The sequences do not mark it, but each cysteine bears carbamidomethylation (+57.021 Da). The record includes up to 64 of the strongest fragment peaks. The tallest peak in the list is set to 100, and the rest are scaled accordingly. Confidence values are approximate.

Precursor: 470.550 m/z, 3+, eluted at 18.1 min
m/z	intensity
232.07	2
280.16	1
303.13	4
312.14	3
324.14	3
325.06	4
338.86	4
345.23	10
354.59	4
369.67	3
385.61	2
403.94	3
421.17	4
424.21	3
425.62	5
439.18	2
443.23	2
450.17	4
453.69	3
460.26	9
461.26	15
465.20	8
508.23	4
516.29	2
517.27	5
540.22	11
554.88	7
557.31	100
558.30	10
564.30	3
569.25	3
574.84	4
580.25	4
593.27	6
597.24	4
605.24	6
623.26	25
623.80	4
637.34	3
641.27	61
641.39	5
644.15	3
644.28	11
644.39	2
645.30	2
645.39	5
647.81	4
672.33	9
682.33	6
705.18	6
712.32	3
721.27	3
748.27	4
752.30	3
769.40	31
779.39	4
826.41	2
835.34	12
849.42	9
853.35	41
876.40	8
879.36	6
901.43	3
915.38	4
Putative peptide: DWHTTPDPDGIR
How sure: good
Other candidates: none
Mods: none
Chemical formula: C61H88N18O21
Calculated mass: 1408.6371 Da
Intensity explained: 57%
Cleavages seen: 7 of 11
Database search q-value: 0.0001
Residues the ladder does not order: W2-H3, D9-R12
Annotation: {"y4": 460.26, "y5": 557.31, "y6": 672.33, "y7": 769.40, "y11 2+": 647.81, "b3": 439.18, "b4": 540.22, "b5": 641.27, "b7": 853.35, "y4-NH3": 443.23, "b5-H2O": 623.26, "b5-H2O 2+": 312.14, "b7-H2O": 835.34}

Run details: The sample was prepared from Phytophthora nicotianae. The peptides come from proteins digested with trypsin. Spectra from timsTOF Pro.